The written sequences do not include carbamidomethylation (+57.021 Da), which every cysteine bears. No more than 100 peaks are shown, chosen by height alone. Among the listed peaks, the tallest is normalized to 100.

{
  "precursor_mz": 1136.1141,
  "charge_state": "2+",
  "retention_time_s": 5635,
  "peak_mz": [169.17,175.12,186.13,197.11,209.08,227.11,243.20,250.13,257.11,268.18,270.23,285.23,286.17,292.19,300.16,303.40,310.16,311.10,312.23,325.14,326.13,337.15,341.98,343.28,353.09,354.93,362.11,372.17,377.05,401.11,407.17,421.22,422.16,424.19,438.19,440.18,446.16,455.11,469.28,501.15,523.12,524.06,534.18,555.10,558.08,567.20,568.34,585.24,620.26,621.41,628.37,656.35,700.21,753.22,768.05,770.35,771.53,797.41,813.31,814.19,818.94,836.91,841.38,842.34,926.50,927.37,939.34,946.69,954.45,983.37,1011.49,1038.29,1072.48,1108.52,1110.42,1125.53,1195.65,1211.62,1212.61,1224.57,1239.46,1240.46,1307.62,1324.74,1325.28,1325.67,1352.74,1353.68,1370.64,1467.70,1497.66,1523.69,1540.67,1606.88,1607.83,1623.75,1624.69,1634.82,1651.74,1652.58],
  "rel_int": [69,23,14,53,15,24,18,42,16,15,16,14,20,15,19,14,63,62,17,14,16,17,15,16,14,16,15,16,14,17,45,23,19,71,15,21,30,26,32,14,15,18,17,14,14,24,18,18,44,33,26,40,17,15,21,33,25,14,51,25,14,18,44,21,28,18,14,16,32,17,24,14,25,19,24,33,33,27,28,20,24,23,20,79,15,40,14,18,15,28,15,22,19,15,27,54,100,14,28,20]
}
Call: RLTTIANALGNNINGQPVNYK, 0.99
PTMs: none; Molecular formula: C98H163N31O31; Calculated monoisotopic mass: 2270.2131 Da; Share of listed intensity explained: 30%; Bonds covered: 15 of 20; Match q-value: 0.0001; Organism: Escherichia coli; Residues whose order the peaks leave open: R1-L2, T3-I5, N14-G15, Y20-K21
Fragment assignments: {"270.23": "b2", "310.16": "y2", "353.09": "b3-H2O", "424.19": "y3", "455.11": "b4-NH3", "523.12": "y4", "567.20": "b5-H2O", "585.24": "b5", "620.26": "y5", "628.37": "a6", "656.35": "b6", "770.35": "b7", "841.38": "b8", "842.34": "b8 13C", "926.50": "a9", "954.45": "b9", "1011.49": "b10", "1108.52": "b11-NH3", "1125.53": "b11", "1211.62": "a12", "1239.46": "b12", "1240.46": "b12 13C", "1352.74": "b13", "1523.69": "b15", "1634.82": "b16-NH3", "1651.74": "b16", "1652.58": "b16 13C"}

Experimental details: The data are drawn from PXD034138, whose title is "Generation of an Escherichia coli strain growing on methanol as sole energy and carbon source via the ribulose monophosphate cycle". This one is from Escherichia coli. Sample details: material: cells. The proteins underwent trypsin digestion. MS/MS acquired on Orbitrap Fusion Lumos. Low-resolution MS/MS; allow 0.5 m/z on fragment masses.